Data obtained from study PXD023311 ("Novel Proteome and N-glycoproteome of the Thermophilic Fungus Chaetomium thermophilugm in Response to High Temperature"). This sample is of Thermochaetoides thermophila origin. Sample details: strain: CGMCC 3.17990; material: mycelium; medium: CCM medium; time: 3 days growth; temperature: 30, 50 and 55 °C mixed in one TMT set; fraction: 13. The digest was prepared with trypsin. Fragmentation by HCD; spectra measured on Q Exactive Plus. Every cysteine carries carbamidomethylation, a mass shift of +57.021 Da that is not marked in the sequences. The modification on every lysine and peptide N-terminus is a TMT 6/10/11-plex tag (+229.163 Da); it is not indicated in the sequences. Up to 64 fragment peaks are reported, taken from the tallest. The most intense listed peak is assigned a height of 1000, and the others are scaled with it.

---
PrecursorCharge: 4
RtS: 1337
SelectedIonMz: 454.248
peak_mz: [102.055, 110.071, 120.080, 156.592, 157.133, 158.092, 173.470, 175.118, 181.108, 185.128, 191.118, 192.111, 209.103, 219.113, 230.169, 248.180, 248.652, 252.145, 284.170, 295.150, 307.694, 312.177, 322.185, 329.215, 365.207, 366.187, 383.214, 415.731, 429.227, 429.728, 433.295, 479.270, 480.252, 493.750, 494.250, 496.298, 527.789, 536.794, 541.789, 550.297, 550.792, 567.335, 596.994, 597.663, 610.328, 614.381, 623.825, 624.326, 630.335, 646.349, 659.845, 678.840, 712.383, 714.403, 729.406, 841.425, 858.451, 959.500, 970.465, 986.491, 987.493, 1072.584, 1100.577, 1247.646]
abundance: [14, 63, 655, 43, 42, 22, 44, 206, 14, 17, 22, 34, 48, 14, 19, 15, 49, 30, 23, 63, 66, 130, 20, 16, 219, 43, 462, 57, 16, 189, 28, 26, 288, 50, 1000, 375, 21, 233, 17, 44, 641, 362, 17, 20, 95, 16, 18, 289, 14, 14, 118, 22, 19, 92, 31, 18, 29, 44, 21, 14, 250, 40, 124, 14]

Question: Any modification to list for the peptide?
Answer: No.

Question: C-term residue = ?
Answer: Arginine (R).

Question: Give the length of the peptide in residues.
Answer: 13 residues.

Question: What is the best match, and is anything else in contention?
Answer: RLDDEELFALAHR, confident, 99%

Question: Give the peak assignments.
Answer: {"Imm-E": 102.055, "Imm-H": 110.071, "Imm-F": 120.080, "y(2) 2+": 156.592, "AL-CO internal": 157.133, "y(1)-NH3": 158.092, "y(1)": 175.118, "AH-CO internal": 181.108, "AL internal": 185.128, "FA-CO internal": 191.118, "y(3) 2+": 192.111, "AH internal": 209.103, "FA internal": 219.113, "whole tag": 230.169, "y(4) 2+": 248.652, "y(5) 2+": 284.170, "y(2)-NH3": 295.150, "b(3) 2+": 307.694, "y(2)": 312.177, "LAH internal": 322.185, "b(4) 2+": 365.207, "y(3)-NH3": 366.187, "y(3)": 383.214, "b(5) 2+": 429.728, "y(4)-NH3": 479.270, "b(6) 2+": 494.250, "y(4)": 496.298, "b(7)-H2O 2+": 541.789, "b(7) 2+": 550.792, "y(5)": 567.335, "b(3)": 614.381, "b(8) 2+": 624.326, "b(9) 2+": 659.845, "b(4)-NH3": 712.383, "y(6)": 714.403, "b(4)": 729.406, "b(5)-NH3": 841.425, "b(5)": 858.451, "a(6)": 959.500, "b(6)-NH3": 970.465, "b(6)": 987.493, "a(7)": 1072.584, "b(7)": 1100.577, "b(8)": 1247.646}